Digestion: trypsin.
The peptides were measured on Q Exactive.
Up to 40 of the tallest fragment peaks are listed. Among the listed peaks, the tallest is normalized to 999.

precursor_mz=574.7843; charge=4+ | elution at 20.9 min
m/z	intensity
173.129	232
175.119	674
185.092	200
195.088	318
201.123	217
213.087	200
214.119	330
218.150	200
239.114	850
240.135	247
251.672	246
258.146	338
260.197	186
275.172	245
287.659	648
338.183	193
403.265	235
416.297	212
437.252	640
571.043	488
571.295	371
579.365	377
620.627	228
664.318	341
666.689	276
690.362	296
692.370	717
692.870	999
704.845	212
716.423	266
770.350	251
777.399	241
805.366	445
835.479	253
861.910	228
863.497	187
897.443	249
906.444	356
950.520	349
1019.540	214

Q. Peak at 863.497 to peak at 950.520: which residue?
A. Delta = 87.023; match: serine (S) (residue mass 87.032).

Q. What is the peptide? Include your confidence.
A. HTVVHLAC(cam)MC(cam)HSFHYIKR - firm, 99%

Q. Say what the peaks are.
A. 175.119 (y1+) | 416.297 (y3+) | 579.365 (y4+) | 716.423 (y5+) | 863.497 (y6+) | 950.520 (y7+) | 805.366 (y12++) | 861.910 (y13++) | 620.627 (y14+++) | 239.114 (b2+) | 338.183 (b3+) | 437.252 (b4+) | 287.659 (b5++)